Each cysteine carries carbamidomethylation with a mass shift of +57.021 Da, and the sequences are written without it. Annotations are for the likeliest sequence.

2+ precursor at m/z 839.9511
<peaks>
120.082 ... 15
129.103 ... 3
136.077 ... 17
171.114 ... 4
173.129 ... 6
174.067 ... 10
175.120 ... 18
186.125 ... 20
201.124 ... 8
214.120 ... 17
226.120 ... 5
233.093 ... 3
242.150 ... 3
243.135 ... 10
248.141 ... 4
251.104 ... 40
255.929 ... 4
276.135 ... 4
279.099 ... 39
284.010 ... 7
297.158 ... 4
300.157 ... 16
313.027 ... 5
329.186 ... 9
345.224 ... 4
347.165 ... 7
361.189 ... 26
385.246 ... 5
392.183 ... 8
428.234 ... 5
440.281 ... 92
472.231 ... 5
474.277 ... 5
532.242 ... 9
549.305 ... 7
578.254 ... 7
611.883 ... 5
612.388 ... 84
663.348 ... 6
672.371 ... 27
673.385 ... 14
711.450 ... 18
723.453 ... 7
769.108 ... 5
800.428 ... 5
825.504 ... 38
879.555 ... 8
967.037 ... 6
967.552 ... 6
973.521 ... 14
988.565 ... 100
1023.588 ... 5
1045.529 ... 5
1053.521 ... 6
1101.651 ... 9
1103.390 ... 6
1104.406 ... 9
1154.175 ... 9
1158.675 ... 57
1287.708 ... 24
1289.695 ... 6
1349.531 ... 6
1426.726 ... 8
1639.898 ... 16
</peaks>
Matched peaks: 175.120 y1 | 345.224 y3 | 612.388 y6 | 711.450 y7 | 825.504 y8 | 988.565 y9 | 1101.651 y10 | 1158.675 y11 | 1287.708 y12 | 279.099 b2 | 392.183 b3 | 578.254 b5 | 251.104 a2 | 171.114 int GI | 186.125 int NV-28 | 214.120 int NV | 242.150 int VAA | 243.135 int LE | 300.157 int LEG | 136.077 immonium Y
Matches: {"N(deam)YLEGIYNVPVAAVR": "firm, 99%"}
Calculated mass: 1677.8726 Da; Precursor mass error: +8.9 ppm; Intensity explained: 55%; Backbone bonds with an ion: 10 of 14

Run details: Species: Homo sapiens. Digestion: trypsin. The spectra were recorded with HCD fragmentation.